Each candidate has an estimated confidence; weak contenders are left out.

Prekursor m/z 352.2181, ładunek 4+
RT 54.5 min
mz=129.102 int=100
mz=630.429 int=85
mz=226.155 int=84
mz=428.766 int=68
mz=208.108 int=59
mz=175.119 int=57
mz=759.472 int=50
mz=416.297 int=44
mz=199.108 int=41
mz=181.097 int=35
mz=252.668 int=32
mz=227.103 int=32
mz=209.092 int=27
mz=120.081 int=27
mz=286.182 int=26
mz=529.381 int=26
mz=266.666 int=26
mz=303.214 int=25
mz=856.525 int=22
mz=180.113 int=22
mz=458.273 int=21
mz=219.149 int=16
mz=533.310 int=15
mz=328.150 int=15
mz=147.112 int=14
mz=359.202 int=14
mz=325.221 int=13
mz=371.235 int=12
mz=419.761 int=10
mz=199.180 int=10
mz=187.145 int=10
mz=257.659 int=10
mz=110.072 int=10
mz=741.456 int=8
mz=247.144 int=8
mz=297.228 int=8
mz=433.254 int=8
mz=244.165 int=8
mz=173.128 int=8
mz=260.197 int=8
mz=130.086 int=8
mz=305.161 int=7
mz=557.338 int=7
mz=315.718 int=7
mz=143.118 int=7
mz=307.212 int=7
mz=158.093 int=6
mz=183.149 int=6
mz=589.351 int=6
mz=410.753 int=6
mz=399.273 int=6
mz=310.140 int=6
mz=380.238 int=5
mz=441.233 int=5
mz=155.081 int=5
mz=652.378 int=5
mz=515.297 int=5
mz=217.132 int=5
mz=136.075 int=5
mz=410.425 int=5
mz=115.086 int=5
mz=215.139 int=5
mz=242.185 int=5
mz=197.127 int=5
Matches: {"QPPKVPETLLKR": "99%"}
Modifications: none | Chemical formula: C64H112N18O17 | Calculated monoisotopic mass: 1404.8453 Da | Mass error: -1.4 ppm | Intensity explained: 66% | Cleavages seen: 7 of 11 | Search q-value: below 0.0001 | Precursor neutral mass: 1404.843 Da | Order not fixed by the main ion series: Q1-V5
Assigned peaks:
158.093 → y1-NH3
175.119 → y1
187.145 → internal-TL-CO
197.127 → internal-VP
199.108 → internal-PE-CO
208.108 → b2-H2O
209.092 → b2-NH3
215.139 → internal-TL
217.132 → b4-H2O++
226.155 → internal-PK
227.103 → internal-PE
242.185 → internal-LK
266.666 → b5-H2O++
286.182 → y7+++
303.214 → y2
305.161 → b3-H2O
310.140 → internal-PET-H2O
315.718 → y5++
325.221 → internal-PKV
328.150 → internal-PET
371.235 → y6-H2O++
380.238 → y6++
399.273 → y3-NH3
416.297 → y3
419.761 → y7-H2O++
428.766 → y7++
433.254 → b4-H2O
441.233 → internal-PETL
529.381 → y4
533.310 → b5-NH3
630.429 → y5
741.456 → y6-H2O
759.472 → y6
856.525 → y7

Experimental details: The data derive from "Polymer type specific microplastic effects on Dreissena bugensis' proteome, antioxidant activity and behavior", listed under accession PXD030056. The origin of the sample is Dreissena rostriformis bugensis. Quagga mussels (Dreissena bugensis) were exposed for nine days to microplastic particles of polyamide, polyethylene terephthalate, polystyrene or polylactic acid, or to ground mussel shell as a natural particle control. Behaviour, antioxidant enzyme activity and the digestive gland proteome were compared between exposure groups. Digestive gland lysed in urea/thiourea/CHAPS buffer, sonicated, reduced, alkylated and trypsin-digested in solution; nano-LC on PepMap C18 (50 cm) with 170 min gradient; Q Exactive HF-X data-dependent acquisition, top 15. Experimental condition: material: digestive gland. The digest was prepared with trypsin. Spectra from Q Exactive HF-X.